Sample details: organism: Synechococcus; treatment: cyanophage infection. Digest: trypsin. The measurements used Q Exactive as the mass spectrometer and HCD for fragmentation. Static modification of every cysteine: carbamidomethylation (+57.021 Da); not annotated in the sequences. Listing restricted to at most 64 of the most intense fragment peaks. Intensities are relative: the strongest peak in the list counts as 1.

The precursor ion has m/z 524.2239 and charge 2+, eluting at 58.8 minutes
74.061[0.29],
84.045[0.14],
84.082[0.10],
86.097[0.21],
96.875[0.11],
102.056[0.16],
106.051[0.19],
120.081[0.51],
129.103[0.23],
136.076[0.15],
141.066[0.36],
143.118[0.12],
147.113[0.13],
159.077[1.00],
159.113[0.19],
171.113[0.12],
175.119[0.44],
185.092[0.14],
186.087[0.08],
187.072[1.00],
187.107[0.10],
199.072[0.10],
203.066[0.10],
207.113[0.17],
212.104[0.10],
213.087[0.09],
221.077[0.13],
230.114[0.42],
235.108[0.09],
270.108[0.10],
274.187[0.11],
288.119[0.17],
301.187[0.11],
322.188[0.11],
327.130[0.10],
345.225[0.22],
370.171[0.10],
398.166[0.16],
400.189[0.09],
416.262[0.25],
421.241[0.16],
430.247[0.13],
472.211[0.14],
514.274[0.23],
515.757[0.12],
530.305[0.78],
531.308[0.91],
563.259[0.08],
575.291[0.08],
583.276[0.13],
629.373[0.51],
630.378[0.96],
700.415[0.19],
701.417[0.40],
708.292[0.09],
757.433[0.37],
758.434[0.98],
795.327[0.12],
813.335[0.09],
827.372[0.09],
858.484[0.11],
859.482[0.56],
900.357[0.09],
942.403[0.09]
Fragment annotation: 74.06 -> imm(T) | 106.05 -> y1 | 120.08 -> imm(F) | 136.08 -> imm(Y) | 203.07 -> y2-H2O | 207.11 -> a2 | 221.08 -> y2 | 235.11 -> b2 | 398.17 -> y7-H2O++ | 563.26 -> b5 | 795.33 -> y7-H2O | 813.34 -> y7 | 827.37 -> b7 | 900.36 -> y8 | 942.40 -> b8
Proposed sequence: FSGRN(+0.98)TYDS
Assignment confidence: low, 60%
Other possibilities: n/a
Precursor neutral mass: 1046.433 Da